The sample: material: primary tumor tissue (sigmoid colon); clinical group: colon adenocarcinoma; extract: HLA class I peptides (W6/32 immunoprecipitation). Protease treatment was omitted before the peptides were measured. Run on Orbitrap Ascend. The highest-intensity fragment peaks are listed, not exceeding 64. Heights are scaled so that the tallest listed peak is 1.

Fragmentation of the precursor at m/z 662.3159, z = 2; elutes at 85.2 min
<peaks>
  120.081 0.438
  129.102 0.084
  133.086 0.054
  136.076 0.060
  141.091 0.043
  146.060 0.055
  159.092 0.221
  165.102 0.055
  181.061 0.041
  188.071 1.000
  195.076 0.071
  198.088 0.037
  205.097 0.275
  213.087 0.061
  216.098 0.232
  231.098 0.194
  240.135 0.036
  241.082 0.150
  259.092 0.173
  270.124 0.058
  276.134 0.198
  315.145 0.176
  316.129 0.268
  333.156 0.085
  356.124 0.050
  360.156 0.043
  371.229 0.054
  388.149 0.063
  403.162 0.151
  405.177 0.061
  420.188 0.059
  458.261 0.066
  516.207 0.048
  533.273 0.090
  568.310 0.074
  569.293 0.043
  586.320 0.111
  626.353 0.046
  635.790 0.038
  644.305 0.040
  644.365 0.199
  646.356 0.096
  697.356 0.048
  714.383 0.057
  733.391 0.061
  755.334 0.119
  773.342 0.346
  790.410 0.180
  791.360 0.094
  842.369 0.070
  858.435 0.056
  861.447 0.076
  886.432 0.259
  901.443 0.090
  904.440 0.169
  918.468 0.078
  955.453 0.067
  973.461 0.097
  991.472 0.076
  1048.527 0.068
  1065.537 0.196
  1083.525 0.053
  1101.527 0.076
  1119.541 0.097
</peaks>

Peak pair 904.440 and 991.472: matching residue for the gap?
The spacing of 87.032 matches serine (S), whose residue mass is 87.032.

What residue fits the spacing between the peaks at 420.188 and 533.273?
gap=113.085; residue=leucine or isoleucine (L/I); residue mass=113.084

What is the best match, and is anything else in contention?
EEFQKELSQW
Probability: 99%
Runners-up: none

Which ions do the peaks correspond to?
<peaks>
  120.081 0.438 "imm. F"
  129.102 0.084 "?"
  133.086 0.054 "?"
  136.076 0.060 "?"
  141.091 0.043 "?"
  146.060 0.055 "?"
  159.092 0.221 "imm. W"
  165.102 0.055 "?"
  181.061 0.041 "?"
  188.071 1.000 "?"
  195.076 0.071 "?"
  198.088 0.037 "internal SQ-H2O"
  205.097 0.275 "y1"
  213.087 0.061 "?"
  216.098 0.232 "internal SQ"
  231.098 0.194 "a2"
  240.135 0.036 "?"
  241.082 0.150 "b2-H2O"
  259.092 0.173 "b2"
  270.124 0.058 "?"
  276.134 0.198 "internal FQ"
  315.145 0.176 "y2-H2O"
  316.129 0.268 "y2-NH3"
  333.156 0.085 "y2"
  356.124 0.050 "?"
  360.156 0.043 "?"
  371.229 0.054 "internal KEL"
  388.149 0.063 "b3-H2O"
  403.162 0.151 "y3-NH3"
  405.177 0.061 "internal EFQ"
  420.188 0.059 "y3"
  458.261 0.066 "internal KELS"
  516.207 0.048 "b4-H2O"
  533.273 0.090 "y4"
  568.310 0.074 "?"
  569.293 0.043 "?"
  586.320 0.111 "?"
  626.353 0.046 "?"
  635.790 0.038 "?"
  644.305 0.040 "b5-H2O"
  644.365 0.199 "?"
  646.356 0.096 "?"
  697.356 0.048 "?"
  714.383 0.057 "?"
  733.391 0.061 "?"
  755.334 0.119 "?"
  773.342 0.346 "b6-H2O"
  790.410 0.180 "y6"
  791.360 0.094 "b6"
  842.369 0.070 "?"
  858.435 0.056 "?"
  861.447 0.076 "?"
  886.432 0.259 "b7-H2O"
  901.443 0.090 "y7-NH3"
  904.440 0.169 "b7"
  918.468 0.078 "y7"
  955.453 0.067 "?"
  973.461 0.097 "b8-H2O"
  991.472 0.076 "b8"
  1048.527 0.068 "?"
  1065.537 0.196 "y8"
  1083.525 0.053 "?"
  1101.527 0.076 "b9-H2O"
  1119.541 0.097 "b9"
</peaks>

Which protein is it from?
Tuftelin-interacting protein 11 (TFIP11, Q9UBB9), residues 216 to 225.

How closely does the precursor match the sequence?
Calculated m/z 662.3144 implies an error of +2.2 ppm.